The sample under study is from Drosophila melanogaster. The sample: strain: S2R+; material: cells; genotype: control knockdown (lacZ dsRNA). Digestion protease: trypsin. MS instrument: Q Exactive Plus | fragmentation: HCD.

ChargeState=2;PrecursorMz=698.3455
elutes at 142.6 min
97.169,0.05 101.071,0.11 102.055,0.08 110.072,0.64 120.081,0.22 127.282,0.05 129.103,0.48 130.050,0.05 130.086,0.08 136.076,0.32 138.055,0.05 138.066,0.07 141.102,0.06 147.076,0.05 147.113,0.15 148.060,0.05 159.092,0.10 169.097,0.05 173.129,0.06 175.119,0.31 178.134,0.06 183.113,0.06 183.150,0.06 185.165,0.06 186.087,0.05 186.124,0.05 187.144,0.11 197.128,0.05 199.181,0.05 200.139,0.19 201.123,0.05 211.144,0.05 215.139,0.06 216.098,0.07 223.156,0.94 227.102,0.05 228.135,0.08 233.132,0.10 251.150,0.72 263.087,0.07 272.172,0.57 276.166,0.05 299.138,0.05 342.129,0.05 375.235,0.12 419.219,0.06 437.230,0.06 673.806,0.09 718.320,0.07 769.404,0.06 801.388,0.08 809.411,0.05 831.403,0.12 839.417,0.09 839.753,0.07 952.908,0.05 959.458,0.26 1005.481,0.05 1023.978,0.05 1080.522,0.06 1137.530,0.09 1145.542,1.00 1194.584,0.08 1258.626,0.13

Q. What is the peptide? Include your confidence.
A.
- HIWQLC[Nethylmaleimide]DVTR	confident, 99%

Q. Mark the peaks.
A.
imm Q 101.071
imm H 110.072
imm W 159.092
VT-CO internal 173.129
y1 175.119
VT-H2O internal 183.113
VT internal 201.123
a2 223.156
b2 251.150
y2 276.166
y3 375.235
b3-H2O 419.219
b3 437.230
y5 718.320
y6 831.403
y7 959.458
y8 1145.542
y9 1258.626